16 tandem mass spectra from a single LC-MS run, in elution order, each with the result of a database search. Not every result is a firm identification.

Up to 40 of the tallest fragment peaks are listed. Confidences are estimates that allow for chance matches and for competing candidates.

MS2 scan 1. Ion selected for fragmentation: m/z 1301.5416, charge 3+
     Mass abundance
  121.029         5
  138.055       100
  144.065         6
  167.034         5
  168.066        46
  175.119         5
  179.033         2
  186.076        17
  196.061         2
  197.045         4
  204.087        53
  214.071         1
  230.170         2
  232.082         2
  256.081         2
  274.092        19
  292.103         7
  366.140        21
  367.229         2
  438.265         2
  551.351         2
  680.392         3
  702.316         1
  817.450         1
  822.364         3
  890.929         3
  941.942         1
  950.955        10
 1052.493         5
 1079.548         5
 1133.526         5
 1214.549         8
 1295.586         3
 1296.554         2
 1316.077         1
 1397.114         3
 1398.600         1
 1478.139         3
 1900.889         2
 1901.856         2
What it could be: not identified
Observed mass: 3901.603 Da

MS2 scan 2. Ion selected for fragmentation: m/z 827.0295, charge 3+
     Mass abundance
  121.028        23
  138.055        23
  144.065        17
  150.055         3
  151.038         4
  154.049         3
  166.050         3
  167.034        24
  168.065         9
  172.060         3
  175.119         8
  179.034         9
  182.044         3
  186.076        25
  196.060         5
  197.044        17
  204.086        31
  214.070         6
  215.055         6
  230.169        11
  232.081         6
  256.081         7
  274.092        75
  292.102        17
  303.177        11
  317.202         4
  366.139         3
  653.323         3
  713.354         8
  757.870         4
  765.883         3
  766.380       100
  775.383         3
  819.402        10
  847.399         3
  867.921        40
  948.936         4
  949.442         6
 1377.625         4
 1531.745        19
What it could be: unknown
Observed mass: 2478.067 Da

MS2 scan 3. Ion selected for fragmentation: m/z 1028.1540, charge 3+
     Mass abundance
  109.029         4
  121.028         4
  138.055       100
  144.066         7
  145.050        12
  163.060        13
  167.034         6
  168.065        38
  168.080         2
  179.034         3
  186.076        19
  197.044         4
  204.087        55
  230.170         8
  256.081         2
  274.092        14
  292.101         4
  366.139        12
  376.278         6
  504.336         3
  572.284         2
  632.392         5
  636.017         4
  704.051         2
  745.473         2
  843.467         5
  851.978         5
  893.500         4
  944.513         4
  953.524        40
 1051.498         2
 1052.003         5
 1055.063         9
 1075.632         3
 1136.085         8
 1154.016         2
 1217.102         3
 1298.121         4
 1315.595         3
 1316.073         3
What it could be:
* [TMT6plex]-FNHTQTIQQK[TMT6plex] with an N-glycan of about 1378 Da, composition not settled, taking the precursor as the M+1 isotope peak [probable]
Observed mass: 3081.440 Da
Peak identities: {"ox HexNAc fragment": 138.055, "ox HexNAc fragment": 144.066, "ox HexNAc-2H2O": 168.065, "ox HexNAc-H2O": 186.076, "ox HexNAc": 204.087, "whole tag": 230.170, "ox HexHexNAc": 366.139, "y1": 376.278, "y2": 504.336, "y3": 632.392, "Y1+++": 636.017, "y4": 745.473, "Y0++": 851.978, "Y1++": 953.524, "Y2++": 1055.063, "y7": 1075.632, "Y3++": 1136.085, "Y4++": 1217.102}

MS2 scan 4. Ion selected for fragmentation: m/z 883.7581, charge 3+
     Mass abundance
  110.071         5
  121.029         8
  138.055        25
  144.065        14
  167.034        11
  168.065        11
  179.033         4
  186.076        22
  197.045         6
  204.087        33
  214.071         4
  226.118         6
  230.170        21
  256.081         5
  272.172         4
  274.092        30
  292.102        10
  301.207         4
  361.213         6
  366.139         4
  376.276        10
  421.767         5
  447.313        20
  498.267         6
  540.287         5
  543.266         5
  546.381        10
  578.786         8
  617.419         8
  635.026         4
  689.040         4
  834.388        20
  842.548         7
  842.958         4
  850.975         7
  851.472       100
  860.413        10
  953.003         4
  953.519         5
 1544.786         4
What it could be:
* [TMT6plex]-MHSTSSPQAVAK[TMT6plex] with O-linked sugar of composition HexNAc1Hex1NeuAc2 (+947.323 Da) (unlocalised) [probable]
Observed mass: 2648.252 Da
Peak identities: {"imm. H": 110.071, "ox HexNAc fragment": 138.055, "ox HexNAc fragment": 144.065, "ox HexNAc-2H2O": 168.065, "ox HexNAc-H2O": 186.076, "ox HexNAc": 204.087, "internal PQ": 226.118, "whole tag": 230.170, "ox NeuAc-H2O": 274.092, "ox NeuAc": 292.102, "b1": 361.213, "ox HexHexNAc": 366.139, "y1": 376.276, "y6++": 421.767, "y2": 447.313, "b2": 498.267, "b8++": 543.266, "y3": 546.381, "b9++": 578.786, "y4": 617.419, "Y0++": 851.472, "b6": 860.413, "Y1++": 953.003}

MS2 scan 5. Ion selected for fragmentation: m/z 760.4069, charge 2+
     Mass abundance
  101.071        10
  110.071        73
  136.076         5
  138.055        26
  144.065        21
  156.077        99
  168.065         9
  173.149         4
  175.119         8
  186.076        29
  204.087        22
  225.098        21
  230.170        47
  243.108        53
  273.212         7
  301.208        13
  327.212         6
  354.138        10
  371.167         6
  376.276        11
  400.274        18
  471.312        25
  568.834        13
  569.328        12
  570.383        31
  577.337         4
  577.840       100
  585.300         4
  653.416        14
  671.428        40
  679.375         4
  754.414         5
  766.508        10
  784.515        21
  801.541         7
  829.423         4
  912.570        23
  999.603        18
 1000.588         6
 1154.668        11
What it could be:
* [TMT6plex]-AVAVTLQSH and O-linked sugar of composition HexNAc1Hex1 (+365.132 Da), position not fixed by the fragments [probable]
Observed mass: 1518.799 Da
Peak identities: {"imm. Q": 101.071, "imm. H": 110.071, "ox HexNAc fragment": 138.055, "ox HexNAc fragment": 144.065, "y1": 156.077, "ox HexNAc-2H2O": 168.065, "ox HexNAc-H2O": 186.076, "ox HexNAc": 204.087, "y2-H2O": 225.098, "whole tag": 230.170, "y2": 243.108, "a1": 273.212, "b1": 301.208, "y3-NH3": 354.138, "y3": 371.167, "b2": 400.274, "b3": 471.312, "b4": 570.383, "Y0++": 577.840, "y5": 585.300, "b5-H2O": 653.416, "b5": 671.428, "Y1++": 679.375, "b6-H2O": 766.508, "b6": 784.515, "b7": 912.570, "b8": 999.603, "Y0": 1154.668}

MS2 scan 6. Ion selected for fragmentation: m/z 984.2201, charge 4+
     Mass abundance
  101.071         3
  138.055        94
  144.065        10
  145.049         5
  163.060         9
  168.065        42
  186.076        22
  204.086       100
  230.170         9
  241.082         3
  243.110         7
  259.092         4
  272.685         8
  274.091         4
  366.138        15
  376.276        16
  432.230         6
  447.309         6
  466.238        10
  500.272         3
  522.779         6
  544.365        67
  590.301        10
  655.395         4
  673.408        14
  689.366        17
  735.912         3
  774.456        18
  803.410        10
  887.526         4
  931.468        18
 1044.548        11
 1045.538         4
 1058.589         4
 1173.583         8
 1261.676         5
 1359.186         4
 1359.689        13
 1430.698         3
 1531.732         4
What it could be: not identified
Observed mass: 3932.851 Da

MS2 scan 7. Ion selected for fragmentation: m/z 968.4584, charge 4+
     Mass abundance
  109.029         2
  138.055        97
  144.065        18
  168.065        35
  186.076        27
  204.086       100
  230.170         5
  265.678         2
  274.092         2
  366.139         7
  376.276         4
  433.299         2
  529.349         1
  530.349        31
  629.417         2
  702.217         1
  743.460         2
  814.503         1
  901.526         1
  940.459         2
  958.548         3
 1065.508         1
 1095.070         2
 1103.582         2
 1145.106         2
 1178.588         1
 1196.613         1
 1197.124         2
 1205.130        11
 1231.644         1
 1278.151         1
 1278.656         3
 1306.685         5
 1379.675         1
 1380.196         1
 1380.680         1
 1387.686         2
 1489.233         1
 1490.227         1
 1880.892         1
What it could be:
* [TMT6plex]-NSSLC[Carbamidomethyl]ALC[Carbamidomethyl]IGSANVPGK[TMT6plex] with an N-glycan of about 1664 Da, composition not settled, taking the precursor as the M+1 isotope peak [probable]
Observed mass: 3869.804 Da
Peak identities: {"ox HexNAc fragment": 138.055, "ox HexNAc fragment": 144.065, "ox HexNAc-2H2O": 168.065, "ox HexNAc-H2O": 186.076, "ox HexNAc": 204.086, "whole tag": 230.170, "y3++": 265.678, "ox HexHexNAc": 366.139, "y1": 376.276, "y2": 433.299, "y3": 530.349, "y4": 629.417, "y5": 743.460, "y6": 814.503, "y7": 901.526, "y8": 958.548, "Y0++": 1103.582, "Y1++": 1205.130, "Y2++": 1306.685, "Y3++": 1387.686}

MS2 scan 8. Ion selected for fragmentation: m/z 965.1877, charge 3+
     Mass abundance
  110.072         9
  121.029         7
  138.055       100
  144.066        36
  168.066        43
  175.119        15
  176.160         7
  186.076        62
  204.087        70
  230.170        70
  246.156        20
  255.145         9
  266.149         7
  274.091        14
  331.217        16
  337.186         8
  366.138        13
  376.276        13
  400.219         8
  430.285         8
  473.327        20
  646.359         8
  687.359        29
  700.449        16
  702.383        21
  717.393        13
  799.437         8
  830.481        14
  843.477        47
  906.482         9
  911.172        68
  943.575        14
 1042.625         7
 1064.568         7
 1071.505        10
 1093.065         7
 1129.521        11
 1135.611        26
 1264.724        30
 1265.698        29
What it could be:
* [TMT6plex]-TVSEALLVK[TMT6plex]PTEDGNIMPR with O-linked sugar of composition HexNAc1Hex1 (+365.132 Da); the site is not settled [probable]
Observed mass: 2892.541 Da
Peak identities: {"ox HexNAc fragment": 138.055, "ox HexNAc fragment": 144.066, "ox HexNAc-2H2O": 168.066, "y1": 175.119, "ox HexNAc-H2O": 186.076, "ox HexNAc": 204.087, "whole tag": 230.170, "y2-NH3": 255.145, "b1": 331.217, "ox HexHexNAc": 366.138, "b2": 430.285, "b4": 646.359, "y6": 687.359, "b9++": 700.449, "b5": 717.393, "b6": 830.481, "Y0+++": 843.477, "Y1+++": 911.172, "b8": 1042.625, "y10": 1129.521}

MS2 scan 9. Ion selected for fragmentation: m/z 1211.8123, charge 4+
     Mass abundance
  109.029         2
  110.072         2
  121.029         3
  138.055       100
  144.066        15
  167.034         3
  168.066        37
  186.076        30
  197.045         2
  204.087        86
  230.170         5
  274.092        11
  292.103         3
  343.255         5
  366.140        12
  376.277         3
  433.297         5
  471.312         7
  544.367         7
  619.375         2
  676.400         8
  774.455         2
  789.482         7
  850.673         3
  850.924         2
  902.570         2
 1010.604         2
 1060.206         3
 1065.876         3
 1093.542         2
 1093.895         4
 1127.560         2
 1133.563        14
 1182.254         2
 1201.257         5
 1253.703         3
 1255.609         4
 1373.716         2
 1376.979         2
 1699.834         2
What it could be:
* [TMT6plex]-IQPLSLEQDC[Carbamidomethyl]SANHSSC[Carbamidomethyl]HILGWGK[TMT6plex] with an N-glycan of about 1648 Da, composition not settled, taking the precursor as the M+1 isotope peak [probable]
Observed mass: 4843.220 Da
Peak identities: {"imm. H": 110.072, "ox HexNAc fragment": 138.055, "ox HexNAc fragment": 144.066, "ox HexNAc-2H2O": 168.066, "ox HexNAc-H2O": 186.076, "ox HexNAc": 204.087, "whole tag": 230.170, "b1": 343.255, "ox HexHexNAc": 366.140, "y1": 376.277, "y2": 433.297, "b2": 471.312, "y3": 619.375, "y4": 676.400, "y5": 789.482, "y6": 902.570, "b7": 1010.604, "Y0+++": 1065.876, "Y1+++": 1133.563, "Y1+Fuc+++": 1182.254, "Y2+++": 1201.257, "b9": 1253.703, "y10": 1373.716, "Y1++": 1699.834}

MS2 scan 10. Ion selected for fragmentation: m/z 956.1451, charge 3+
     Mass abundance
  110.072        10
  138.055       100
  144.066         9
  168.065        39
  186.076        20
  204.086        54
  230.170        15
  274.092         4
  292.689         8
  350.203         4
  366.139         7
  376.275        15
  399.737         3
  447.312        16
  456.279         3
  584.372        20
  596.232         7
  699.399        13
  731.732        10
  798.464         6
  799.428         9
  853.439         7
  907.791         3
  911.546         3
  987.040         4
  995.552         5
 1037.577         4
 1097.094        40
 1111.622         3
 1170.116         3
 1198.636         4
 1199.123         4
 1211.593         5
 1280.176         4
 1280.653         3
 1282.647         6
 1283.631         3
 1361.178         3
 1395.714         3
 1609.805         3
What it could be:
* [TMT6plex]-TN[Glycan:HexNAc2Hex2Fuc1]STFVEALVDHAK[TMT6plex] [probable]
Precursor error: -0.9 ppm | Bond coverage: 7 of 13 | Observed mass: 2865.413 Da | Order taken from the database: T1-V6, E7-A8
Peak identities: {"imm. H": 110.072, "ox HexNAc fragment": 138.055, "ox HexNAc fragment": 144.066, "ox HexNAc-2H2O": 168.065, "ox HexNAc-H2O": 186.076, "ox HexNAc": 204.086, "whole tag": 230.170, "y3++": 292.689, "y4++": 350.203, "ox HexHexNAc": 366.139, "y1": 376.275, "y5++": 399.737, "y2": 447.312, "y6++": 456.279, "y3": 584.372, "y4": 699.399, "Y1+++": 731.732, "y5": 798.464, "Y2+++": 799.428, "Y3+++": 853.439, "y6": 911.546, "Y0++": 995.552, "Y1++": 1097.094, "y8": 1111.622, "Y1+Fuc++": 1170.116, "Y2++": 1198.636}

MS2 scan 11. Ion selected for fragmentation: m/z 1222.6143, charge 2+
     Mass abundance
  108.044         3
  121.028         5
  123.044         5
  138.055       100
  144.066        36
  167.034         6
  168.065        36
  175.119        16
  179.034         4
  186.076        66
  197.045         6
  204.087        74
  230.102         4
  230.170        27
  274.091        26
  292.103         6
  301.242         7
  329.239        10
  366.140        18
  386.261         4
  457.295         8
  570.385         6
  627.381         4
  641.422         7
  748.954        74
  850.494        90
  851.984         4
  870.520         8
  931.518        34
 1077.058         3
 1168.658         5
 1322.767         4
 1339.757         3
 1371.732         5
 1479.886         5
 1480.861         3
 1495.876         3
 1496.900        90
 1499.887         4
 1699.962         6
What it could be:
* [TMT6plex]-VGALAT[Glycan:O-HexNAc1Hex1NeuAc2]QPLLER [probable]
Precursor error: -0.6 ppm | Bond coverage: 7 of 11 | Observed mass: 2443.214 Da | Order taken from the database: T6-Q7, P8-E11
Peak identities: {"ox HexNAc fragment": 138.055, "ox HexNAc fragment": 144.066, "ox HexNAc-2H2O": 168.065, "y1": 175.119, "ox HexNAc-H2O": 186.076, "ox HexNAc": 204.087, "whole tag": 230.170, "ox NeuAc-H2O": 274.091, "ox NeuAc": 292.103, "a1": 301.242, "b1": 329.239, "ox HexHexNAc": 366.140, "b2": 386.261, "b3": 457.295, "b4": 570.385, "y5": 627.381, "b5": 641.422, "Y0++": 748.954, "Y1++": 850.494, "b7": 870.520, "y11": 1168.658, "b11": 1322.767, "Y0": 1496.900, "Y1": 1699.962}

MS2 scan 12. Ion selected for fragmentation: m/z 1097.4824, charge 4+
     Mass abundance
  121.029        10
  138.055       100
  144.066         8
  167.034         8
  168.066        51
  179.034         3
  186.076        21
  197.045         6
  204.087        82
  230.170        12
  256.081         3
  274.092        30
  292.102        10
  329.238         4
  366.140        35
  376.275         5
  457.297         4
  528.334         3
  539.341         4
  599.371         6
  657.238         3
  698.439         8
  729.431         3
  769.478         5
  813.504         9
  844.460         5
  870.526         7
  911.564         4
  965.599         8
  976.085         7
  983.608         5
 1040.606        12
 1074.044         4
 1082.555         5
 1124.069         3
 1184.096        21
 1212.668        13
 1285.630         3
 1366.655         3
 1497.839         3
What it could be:
* [TMT6plex]-DVSVVDSANYSC[Carbamidomethyl]VYK[TMT6plex] plus an N-glycan near 2223 Da; its composition is open [probable]
Observed mass: 4385.900 Da
Peak identities: {"ox HexNAc fragment": 138.055, "ox HexNAc fragment": 144.066, "ox HexNAc-2H2O": 168.066, "ox HexNAc-H2O": 186.076, "ox HexNAc": 204.087, "whole tag": 230.170, "ox HexHexNAc": 366.140, "y1": 376.275, "y2": 539.341, "b5": 729.431, "b6": 844.460, "Y0++": 1082.555, "Y1++": 1184.096, "Y2++": 1285.630, "b11": 1366.655}

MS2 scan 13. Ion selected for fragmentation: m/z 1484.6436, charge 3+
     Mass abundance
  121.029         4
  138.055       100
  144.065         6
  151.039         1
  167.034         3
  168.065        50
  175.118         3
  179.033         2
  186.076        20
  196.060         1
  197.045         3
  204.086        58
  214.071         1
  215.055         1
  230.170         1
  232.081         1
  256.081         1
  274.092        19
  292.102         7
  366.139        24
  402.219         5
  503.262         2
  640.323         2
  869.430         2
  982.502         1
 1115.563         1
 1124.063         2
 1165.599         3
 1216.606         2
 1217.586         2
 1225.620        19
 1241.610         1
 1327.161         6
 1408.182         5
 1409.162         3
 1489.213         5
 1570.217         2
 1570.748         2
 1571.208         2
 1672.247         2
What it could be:
* [TMT6plex]-GDTHTQIMQGLGFN[Glycan:HexNAc4Hex5NeuAc2]LTER [probable]
Precursor error: +1.1 ppm | Bond coverage: 7 of 17 | Observed mass: 4450.909 Da | Order taken from the database: G1-D2, T5-Q6, M8-Q9, G10-E17
Peak identities: {"ox HexNAc fragment": 138.055, "ox HexNAc fragment": 144.065, "ox HexNAc-2H2O": 168.065, "y1": 175.118, "ox HexNAc-H2O": 186.076, "ox HexNAc": 204.086, "whole tag": 230.170, "ox NeuAc-H2O": 274.092, "ox NeuAc": 292.102, "ox HexHexNAc": 366.139, "b2": 402.219, "b3": 503.262, "b4": 640.323, "b6": 869.430, "b7": 982.502, "Y0++": 1124.063, "Y1++": 1225.620, "b9": 1241.610, "Y2++": 1327.161, "Y3++": 1408.182, "Y4++": 1489.213, "Y5++": 1570.217}

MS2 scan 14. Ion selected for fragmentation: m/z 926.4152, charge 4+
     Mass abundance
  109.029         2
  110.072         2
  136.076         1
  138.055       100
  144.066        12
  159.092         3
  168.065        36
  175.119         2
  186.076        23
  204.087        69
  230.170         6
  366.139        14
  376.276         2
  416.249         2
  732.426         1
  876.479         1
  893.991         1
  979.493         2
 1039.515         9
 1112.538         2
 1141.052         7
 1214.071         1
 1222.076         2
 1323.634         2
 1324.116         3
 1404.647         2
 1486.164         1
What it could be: no reliable match
Observed mass: 3701.632 Da

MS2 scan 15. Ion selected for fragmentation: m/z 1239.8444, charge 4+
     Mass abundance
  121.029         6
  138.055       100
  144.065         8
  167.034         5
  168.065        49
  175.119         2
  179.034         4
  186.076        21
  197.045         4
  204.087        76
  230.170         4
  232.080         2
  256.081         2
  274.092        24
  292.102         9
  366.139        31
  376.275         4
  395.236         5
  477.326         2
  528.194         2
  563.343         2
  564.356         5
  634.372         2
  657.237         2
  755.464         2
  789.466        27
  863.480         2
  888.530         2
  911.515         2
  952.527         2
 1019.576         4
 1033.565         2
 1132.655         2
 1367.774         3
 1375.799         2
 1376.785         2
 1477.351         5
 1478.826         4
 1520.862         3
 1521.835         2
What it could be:
* [TMT6plex]-VGQLQLSHN[Glycan:HexNAc4Hex5NeuAc2]LSLVIMVPQSTK[TMT6plex] at M+1 [probable]
Bond coverage: 8 of 20 | Protein's organism: Canis lupus | Observed mass: 4955.348 Da (M+1 peak) | Order taken from the database: V1-Q5, L6-V13, P17-Q18
Peak identities: {"ox HexNAc fragment": 138.055, "ox HexNAc fragment": 144.065, "ox HexNAc-2H2O": 168.065, "ox HexNAc-H2O": 186.076, "ox HexNAc": 204.087, "whole tag": 230.170, "ox NeuAc-H2O": 274.092, "ox NeuAc": 292.102, "ox HexHexNAc": 366.139, "y1": 376.275, "y5++": 395.236, "y2": 477.326, "ox Hex2HexNAc": 528.194, "y3": 564.356, "ox HexHexNAcNeuAc": 657.237, "b5": 755.464, "y5": 789.466, "y6": 888.530, "y7": 1019.576, "y8": 1132.655, "Y0++": 1375.799, "Y1++": 1477.351}

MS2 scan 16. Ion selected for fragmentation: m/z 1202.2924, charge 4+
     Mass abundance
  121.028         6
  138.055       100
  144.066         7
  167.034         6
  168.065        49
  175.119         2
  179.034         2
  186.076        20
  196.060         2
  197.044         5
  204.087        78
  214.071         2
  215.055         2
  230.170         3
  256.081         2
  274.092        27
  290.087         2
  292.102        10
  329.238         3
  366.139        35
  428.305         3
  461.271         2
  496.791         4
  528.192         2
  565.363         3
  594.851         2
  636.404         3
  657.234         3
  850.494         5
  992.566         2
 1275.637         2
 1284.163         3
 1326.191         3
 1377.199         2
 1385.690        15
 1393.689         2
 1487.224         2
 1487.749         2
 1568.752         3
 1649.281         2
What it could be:
* [TMT6plex]-VVHAVDAALTAFNAQSNGSYFR with an N-glycan of about 2239 Da, composition not settled [probable]
Observed mass: 4805.140 Da
Peak identities: {"ox HexNAc fragment": 138.055, "ox HexNAc fragment": 144.066, "ox HexNAc-2H2O": 168.065, "y1": 175.119, "ox HexNAc-H2O": 186.076, "ox HexNAc": 204.087, "whole tag": 230.170, "b1": 329.238, "ox HexHexNAc": 366.139, "b2": 428.305, "b7++": 461.271, "b8++": 496.791, "ox Hex2HexNAc": 528.192, "b3": 565.363, "b10-H2O++": 594.851, "b4": 636.404, "b6": 850.494, "b8": 992.566, "Y0++": 1284.163, "Y1++": 1385.690, "Y2++": 1487.224, "Y4++": 1649.281}

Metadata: Sample organism: Canis lupus familiaris. Sample conditions: material: cerebrospinal fluid. Protease used: trypsin. These spectra were measured on Q Exactive Plus.